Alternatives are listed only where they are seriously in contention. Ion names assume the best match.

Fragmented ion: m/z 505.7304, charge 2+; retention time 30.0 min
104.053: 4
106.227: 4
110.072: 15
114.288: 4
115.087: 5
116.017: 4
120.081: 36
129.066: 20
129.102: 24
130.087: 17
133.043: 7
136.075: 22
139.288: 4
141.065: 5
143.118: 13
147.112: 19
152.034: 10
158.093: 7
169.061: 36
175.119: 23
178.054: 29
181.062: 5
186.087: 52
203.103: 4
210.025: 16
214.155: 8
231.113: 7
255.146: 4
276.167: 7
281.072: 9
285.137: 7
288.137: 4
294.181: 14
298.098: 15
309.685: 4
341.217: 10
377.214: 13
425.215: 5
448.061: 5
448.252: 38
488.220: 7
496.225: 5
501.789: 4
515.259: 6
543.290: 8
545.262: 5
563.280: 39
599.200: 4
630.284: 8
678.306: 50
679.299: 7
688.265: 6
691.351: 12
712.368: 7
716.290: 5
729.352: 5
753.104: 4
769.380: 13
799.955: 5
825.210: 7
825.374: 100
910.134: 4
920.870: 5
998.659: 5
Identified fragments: 175.119 y1 +R, 276.167 y2 +T, 377.214 y3 +T, 448.252 y4 +A, 563.280 y5 +D, 678.306 y6 +D, 825.374 y7 +F, 186.087 b2 +GQ, 545.262 y5-H2O, 169.061 b2-NH3, 158.093 a2, 203.103 internal-TT, 120.081 immonium F
Proposed peptides: {"GQFDDATTR": 0.99}
Precursor mass error: -0.2 ppm | Backbone bonds with an ion: 7 of 8 | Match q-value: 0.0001 | Observed mass: 1009.446 Da | Order taken from the database: G1-Q2

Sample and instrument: Digest: trypsin. The spectra come from Q Exactive, and fragmentation was by HCD.